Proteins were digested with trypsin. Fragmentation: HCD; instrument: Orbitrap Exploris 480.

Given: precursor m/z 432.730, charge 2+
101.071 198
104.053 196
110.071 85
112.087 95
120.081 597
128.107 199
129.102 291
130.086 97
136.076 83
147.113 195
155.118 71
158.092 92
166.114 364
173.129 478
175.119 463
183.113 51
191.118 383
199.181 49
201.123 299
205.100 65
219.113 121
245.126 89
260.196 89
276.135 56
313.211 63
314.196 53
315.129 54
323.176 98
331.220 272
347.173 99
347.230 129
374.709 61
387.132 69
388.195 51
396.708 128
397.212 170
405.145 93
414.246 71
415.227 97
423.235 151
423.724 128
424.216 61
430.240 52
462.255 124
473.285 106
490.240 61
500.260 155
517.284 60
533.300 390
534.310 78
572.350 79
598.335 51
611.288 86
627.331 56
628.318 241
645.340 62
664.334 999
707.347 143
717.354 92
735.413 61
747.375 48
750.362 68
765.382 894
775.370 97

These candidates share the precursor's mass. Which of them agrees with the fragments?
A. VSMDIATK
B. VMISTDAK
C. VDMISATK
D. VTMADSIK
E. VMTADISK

D

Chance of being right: 99%
Assigned peaks:
y1 147.113
y2 260.196
y3 347.230
y4 462.255
y6 664.334
y7 765.382
b2 201.123
y1-H2O 129.102
y1-NH3 130.086
y7-H2O 747.375
b2-H2O 183.113
a2 173.129
precursor-H2O++ 423.724
precursor-NH3++ 424.216
internal-MADS 405.145
imm(M) 104.053